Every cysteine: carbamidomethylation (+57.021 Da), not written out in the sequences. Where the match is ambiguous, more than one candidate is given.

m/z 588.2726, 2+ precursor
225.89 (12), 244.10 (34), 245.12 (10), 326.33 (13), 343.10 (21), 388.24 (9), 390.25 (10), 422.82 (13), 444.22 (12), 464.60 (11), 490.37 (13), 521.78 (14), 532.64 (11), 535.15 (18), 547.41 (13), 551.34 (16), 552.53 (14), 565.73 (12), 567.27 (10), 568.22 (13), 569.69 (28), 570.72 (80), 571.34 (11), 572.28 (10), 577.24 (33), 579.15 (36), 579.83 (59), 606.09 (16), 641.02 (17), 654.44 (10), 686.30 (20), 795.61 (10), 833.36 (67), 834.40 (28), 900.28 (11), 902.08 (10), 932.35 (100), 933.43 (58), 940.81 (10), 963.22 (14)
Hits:
1) NEVFNDFYK 0.98
Modifications: none
Theoretical neutral mass: 1174.5295 Da
Precursor error: +1.0 ppm
Bonds covered: 4 of 8
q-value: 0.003
Residues the ladder does not order: N1-E2, D6-K9
Ions assigned:
| m/z | ion |
|---|---|
| 932.35 | y7+ |
| 833.36 | y6+ |
| 933.43 | y7+ M+1 |
| 579.15 | prec-H2O++ |
| 244.10 | b2+ |
| 834.40 | y6+ M+1 |
| 343.10 | b3+ |
| 686.30 | y5+ |
| 572.28 | y4+ |

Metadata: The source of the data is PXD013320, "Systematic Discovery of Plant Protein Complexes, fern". Species of origin: Ceratopteris richardii. Sample details: run type: fraction series; material: frond extract; extract: native extract, size exclusion chromatography. Protease used: trypsin. Spectra from Orbitrap Fusion. Fragment tolerance: 0.5 m/z.